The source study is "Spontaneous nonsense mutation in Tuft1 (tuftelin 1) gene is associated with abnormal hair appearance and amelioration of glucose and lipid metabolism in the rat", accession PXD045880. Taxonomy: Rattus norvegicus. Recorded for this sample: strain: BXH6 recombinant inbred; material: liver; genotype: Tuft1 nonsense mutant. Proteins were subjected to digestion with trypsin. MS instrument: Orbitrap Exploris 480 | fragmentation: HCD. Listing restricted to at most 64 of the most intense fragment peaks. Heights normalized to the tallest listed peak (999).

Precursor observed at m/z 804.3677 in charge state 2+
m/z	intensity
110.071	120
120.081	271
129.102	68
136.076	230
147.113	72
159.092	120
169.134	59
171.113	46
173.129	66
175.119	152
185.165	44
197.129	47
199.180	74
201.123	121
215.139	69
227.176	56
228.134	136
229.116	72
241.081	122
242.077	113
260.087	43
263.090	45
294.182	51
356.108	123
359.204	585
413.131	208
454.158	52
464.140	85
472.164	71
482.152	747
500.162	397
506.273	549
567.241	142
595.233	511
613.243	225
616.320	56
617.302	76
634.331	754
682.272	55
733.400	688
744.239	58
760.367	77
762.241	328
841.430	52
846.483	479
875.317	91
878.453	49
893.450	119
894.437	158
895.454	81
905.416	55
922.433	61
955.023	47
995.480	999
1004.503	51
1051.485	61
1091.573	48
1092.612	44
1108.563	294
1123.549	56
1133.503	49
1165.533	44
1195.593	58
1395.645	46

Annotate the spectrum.
y1 175.119, y3 359.204, y4 506.273, y5 634.331, y6 733.400, y7 846.483, y8 995.480, y9 1108.563, y10 1195.593, b2 241.081, b3 356.108, b4 413.131, b5 500.162, b6 613.243, b7 762.241, y5-H2O 616.320, y5-NH3 617.302, b5-H2O 482.152, b6-H2O 595.233, b7-H2O 744.239, a5 472.164, SL-CO internal 173.129, SL internal 201.123, VQ internal 228.134, DGS-H2O internal 242.077, DGS internal 260.087, LC[+45.9877] internal 263.090, Imm-F 120.081

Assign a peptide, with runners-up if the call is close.
[-17.0265]-QEDGSLC[+45.9877]LVQFPSR
P(correct): 99%
Could also be: none in contention